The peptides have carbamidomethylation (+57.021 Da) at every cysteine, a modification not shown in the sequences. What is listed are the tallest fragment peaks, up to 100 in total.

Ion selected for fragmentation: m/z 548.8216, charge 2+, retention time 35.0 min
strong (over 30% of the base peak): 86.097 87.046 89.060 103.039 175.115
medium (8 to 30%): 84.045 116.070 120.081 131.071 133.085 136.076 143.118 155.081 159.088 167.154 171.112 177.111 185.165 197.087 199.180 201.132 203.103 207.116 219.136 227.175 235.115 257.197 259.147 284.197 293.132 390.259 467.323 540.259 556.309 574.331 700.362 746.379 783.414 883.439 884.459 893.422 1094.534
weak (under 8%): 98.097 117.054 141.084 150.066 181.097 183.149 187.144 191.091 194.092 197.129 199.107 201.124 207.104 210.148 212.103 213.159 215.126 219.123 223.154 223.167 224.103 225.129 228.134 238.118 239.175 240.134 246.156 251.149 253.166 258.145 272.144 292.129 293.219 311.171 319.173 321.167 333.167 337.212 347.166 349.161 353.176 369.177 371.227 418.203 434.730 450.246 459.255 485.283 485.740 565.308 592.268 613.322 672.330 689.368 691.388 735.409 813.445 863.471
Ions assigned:
| m/z | ion |
|---|---|
| 86.10 | imm(L/I) |
| 143.12 | a2 |
| 171.11 | b2 |
| 284.20 | b3 |
| 459.26 | y5 |
| 556.31 | y6 |
| 700.36 | y8 |
| 813.45 | y9 |
Candidates, best first: {"GILISGPPGTGK": "99%"}
Modifications: none | Monoisotopic mass: 1095.6288 Da | Error: -0.1 ppm | Cleavages seen: 5 of 11 | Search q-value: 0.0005 | Protein: AAA+ ATPase domain-containing protein (LOC112284834, A0A7I4E9C0) | Precursor neutral mass: 1095.629 Da | Stretches of unproven order: G1-I2, S5-G6, P8-K12
Likely also present: GGPTGIYQFR [z=2] - b3 212.10, y3 450.25, y6 783.41, y7 884.46

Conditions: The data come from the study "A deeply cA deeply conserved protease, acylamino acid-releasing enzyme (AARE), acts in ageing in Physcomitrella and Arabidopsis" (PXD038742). Recorded for this sample: organism: Physcomitrella patens. The peptides come from proteins digested with trypsin. These spectra were measured on Q Exactive.